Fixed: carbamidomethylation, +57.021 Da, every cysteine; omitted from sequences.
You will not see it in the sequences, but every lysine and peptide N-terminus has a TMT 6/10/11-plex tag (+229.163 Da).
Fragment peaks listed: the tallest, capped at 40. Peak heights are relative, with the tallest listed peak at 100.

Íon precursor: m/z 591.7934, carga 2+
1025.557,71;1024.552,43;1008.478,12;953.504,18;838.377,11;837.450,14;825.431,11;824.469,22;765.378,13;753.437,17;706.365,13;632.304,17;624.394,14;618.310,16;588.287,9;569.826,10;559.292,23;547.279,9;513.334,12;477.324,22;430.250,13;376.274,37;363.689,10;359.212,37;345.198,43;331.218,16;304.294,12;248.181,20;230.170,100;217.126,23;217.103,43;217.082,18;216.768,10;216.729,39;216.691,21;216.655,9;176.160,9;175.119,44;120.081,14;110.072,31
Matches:
  DMAAFNER | 98%
Mods: only the fixed ones
Molecular formula: C47[13C]4H80N13[15N]O16S
Monoisotopic mass: 1181.5702 Da
Precursor mass error: +1.7 ppm
Bond coverage: 5 of 7
Protein: NADP-dependent malic enzyme (Me1, P13697)
Protein's organism: Rattus norvegicus
Observed mass: 1181.572 Da
Residues the ladder does not order: M2-A3, N6-E7
Marked peaks: imm(F) 120.081; y1 175.119; cleaved tag 230.170; b1 345.198; b3 547.279; b4 618.310; b5 765.378; y7 838.377; b7 1008.478

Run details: The sample comes from Rattus norvegicus. Sample conditions: material: adenohypophysis; multiplexed conditions: negative control and GnRH (gonadorelin) treated. Proteins were subjected to digestion with trypsin. These are HCD spectra acquired on Q Exactive HF.